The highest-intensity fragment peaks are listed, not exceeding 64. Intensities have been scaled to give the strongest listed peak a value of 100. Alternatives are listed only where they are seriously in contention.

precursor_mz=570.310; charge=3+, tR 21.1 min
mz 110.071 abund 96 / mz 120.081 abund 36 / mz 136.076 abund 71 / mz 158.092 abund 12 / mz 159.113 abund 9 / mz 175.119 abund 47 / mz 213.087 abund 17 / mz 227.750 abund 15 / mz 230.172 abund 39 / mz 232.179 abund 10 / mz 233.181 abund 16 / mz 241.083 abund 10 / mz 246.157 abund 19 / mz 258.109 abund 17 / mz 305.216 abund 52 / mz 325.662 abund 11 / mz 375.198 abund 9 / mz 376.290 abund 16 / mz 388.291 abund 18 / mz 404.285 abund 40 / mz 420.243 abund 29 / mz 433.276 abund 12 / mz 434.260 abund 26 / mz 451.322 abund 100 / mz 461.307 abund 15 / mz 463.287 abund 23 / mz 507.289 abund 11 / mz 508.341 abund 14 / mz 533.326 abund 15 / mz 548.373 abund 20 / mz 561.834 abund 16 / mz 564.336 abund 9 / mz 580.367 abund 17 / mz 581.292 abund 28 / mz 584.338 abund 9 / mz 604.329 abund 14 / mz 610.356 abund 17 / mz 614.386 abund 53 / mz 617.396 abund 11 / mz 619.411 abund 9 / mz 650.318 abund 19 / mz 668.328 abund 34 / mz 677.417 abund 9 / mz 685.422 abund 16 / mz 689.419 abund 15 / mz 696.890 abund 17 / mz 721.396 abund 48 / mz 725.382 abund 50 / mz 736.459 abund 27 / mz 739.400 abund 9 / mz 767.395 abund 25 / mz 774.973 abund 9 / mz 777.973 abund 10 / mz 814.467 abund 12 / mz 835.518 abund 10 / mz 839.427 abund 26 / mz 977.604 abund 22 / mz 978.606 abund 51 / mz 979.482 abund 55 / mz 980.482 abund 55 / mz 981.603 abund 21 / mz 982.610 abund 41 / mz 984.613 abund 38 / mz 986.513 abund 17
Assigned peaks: imm Y = 136.076 | tag ion = 305.216 | b1 = 434.260 | y1 = 451.322 | b2 = 581.292 | b3-CH4SO = 604.329 | y2 = 614.386 | b3-H2O = 650.318 | b3 = 668.328 | y3 = 685.422 | a4 = 739.400 | b4 = 767.395 | y4 = 814.467
Proposed sequence: [TMTpro]-EM[Oxidation]SVQEAYK[TMTpro] (99%)
Modifications: a TMTpro tag on the N-terminus, oxidation on M2 and a TMTpro tag on K9
Calculated monoisotopic mass: 1707.8999 Da
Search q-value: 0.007
Protein match: Desmoplakin (DSP, P15924)
Position in protein: 2476-2484
Organism: Homo sapiens
Neutral mass: 1707.908 Da
Residues whose order the peaks leave open: none

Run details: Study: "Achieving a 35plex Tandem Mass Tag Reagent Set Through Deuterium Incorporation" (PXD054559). Organism: Homo sapiens. Experimental condition: material: cells. Cleaved with trypsin. The fragments were produced by HCD.